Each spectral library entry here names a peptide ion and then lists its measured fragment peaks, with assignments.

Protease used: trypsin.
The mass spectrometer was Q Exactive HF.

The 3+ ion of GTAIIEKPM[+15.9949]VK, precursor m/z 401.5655
129.102	78	y1-18
131.082	39	a2
136.076	42	?
141.066	22	b2-18
147.113	23	y1
155.082	15	?
157.134	72	int AI-28
159.076	27	b2
171.149	19	?
173.129	39	?
175.119	16	?
185.128	35	int AI
185.165	17	?
187.144	36	?
199.180	29	?
212.103	43	b3-18
215.139	18	?
240.134	20	?
274.644	14	?
299.138	21	?
322.187	17	?
365.202	16	y6-18^2+
395.562	28	parent-18^3+
398.750	18	y7-64^2+
426.271	37	y4-64
430.749	80	y7^2+
487.291	25	y8^2+
490.269	100	y4
522.808	30	y9^2+
548.283	32	?
588.308	16	?
588.337	22	?
601.367	37	?
618.364	43	y5
683.408	25	y6-64
705.378	15	?
706.352	22	?
747.408	65	y6
796.492	17	y7-64
860.489	41	y7
How sure: high

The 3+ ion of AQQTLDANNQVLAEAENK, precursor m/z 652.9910
120.081	13	?
129.102	80	y1-18
136.075	29	?
147.113	17	y1
174.160	58	?
183.076	17	b2-17
187.107	13	?
199.180	16	?
200.102	36	b2
207.112	16	?
261.155	27	y2
268.165	17	?
292.128	13	?
296.196	12	?
328.161	14	b3
367.233	50	?
371.264	17	?
372.186	13	y3-18
395.265	13	?
438.307	26	?
461.234	32	y4
466.302	73	?
470.333	13	?
524.280	17	b5-18
541.371	18	?
590.276	32	y5
612.405	25	?
620.320	14	?
635.313	12	?
661.313	70	y6
679.387	16	?
706.843	14	?
713.453	30	?
737.324	14	?
760.408	29	?
774.397	100	y7
801.443	16	?
873.466	51	y8
1014.508	17	?
1078.506	28	?
How sure: high

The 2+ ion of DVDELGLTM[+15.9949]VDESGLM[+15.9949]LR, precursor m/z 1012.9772
129.102	38	?
174.160	100	?
215.103	10	b2
245.076	12	?
330.128	11	b3
423.201	9	?
431.176	8	a4
453.172	28	?
459.172	17	b4
519.219	10	?
525.693	8	?
581.221	12	?
582.223	23	?
583.234	84	?
595.233	32	?
605.338	9	y5
629.276	12	b6
692.374	12	y6
783.892	9	y14^2+
847.427	7	?
856.619	8	?
916.464	11	?
931.077	7	?
932.472	25	?
936.440	21	y8
1035.511	25	y9
1118.561	11	?
1182.542	21	y10
1219.593	25	y11-64
1274.775	9	?
1283.594	32	y11
1325.709	13	?
1332.678	9	y12-64
1389.702	21	y13-64
1453.698	28	y13
1496.851	9	?
1515.157	9	?
1600.690	8	?
1746.339	9	?
1802.210	8	?
How sure: high

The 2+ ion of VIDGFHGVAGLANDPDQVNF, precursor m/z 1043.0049
129.102	49	?
174.160	100	?
213.087	9	?
214.118	14	?
230.113	19	?
263.102	9	y2-17
280.128	18	y2
325.128	13	?
341.145	55	int PDQ
343.138	9	?
409.146	10	?
411.162	12	?
412.218	12	?
440.213	19	int PDQV
555.242	9	?
641.245	9	?
642.244	9	?
643.255	10	?
669.282	12	?
669.335	9	b6
719.336	14	y6
825.424	23	b8
853.908	10	b17^2+
875.435	12	?
896.460	26	b9
903.444	13	b18^2+
946.475	64	?
953.478	16	b10
962.476	21	?
1002.460	27	?
1038.568	10	a11
1066.564	26	b11
1137.603	27	b12
1251.638	17	b13
1366.674	80	b14
1578.754	10	b16
1706.815	10	b17
1707.819	13	b17 isotope
1805.876	8	b18
1806.880	11	b18 isotope
How sure: high

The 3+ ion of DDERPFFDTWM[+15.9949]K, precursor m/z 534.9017
120.081	100	immonium F
129.102	37	y1-18
147.112	13	y1
159.091	15	immonium W
167.055	17	?
174.160	14	?
185.055	42	?
203.066	26	a2
217.133	11	?
221.084	17	?
225.042	36	?
226.042	10	?
230.149	14	y2-64
231.061	23	b2
239.094	54	?
240.094	27	?
241.091	17	?
294.147	33	y2
299.061	23	?
307.132	11	b5^2+
366.669	17	?
416.226	13	y3-64
424.203	10	?
480.225	22	y3
498.204	27	?
516.204	26	b4
517.276	19	y4-64
530.271	10	int ERPF
546.287	14	?
581.273	34	y4
632.302	27	y5-64
654.820	20	y10-64^2+
686.819	22	y10^2+
696.300	39	y5
732.329	20	a6
760.323	58	b6
792.366	20	?
843.366	10	y6
907.395	9	b7
1022.413	9	b8
How sure: high

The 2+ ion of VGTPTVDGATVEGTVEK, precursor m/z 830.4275
129.102	86	a2
147.113	11	y1
157.097	8	b2
171.113	10	int TP-28
171.149	8	?
174.160	78	?
181.097	19	int TP-18
199.107	21	int TP
238.118	8	?
242.186	13	?
256.178	6	?
258.144	14	b3
276.155	12	y2
280.165	20	int PTV-18
298.176	11	int PTV
375.222	6	y3
413.203	18	int PTVD
438.234	12	b5-18
456.246	6	b5
533.293	26	y5
537.304	16	b6-18
555.314	6	b6
662.335	21	y6
692.850	16	y14-18^2+
701.856	100	y14^2+
734.366	7	?
743.373	46	y15-18^2+
752.380	21	y15^2+
761.402	16	y7
812.419	48	?
821.420	17	parent-18^2+
821.920	20	parent-18^2+ isotope
862.451	30	y8
933.487	12	y9
990.509	48	y10
1105.534	84	y11
1204.603	42	y12
1305.650	22	y13
1315.633	7	?
1402.708	29	y14
How sure: high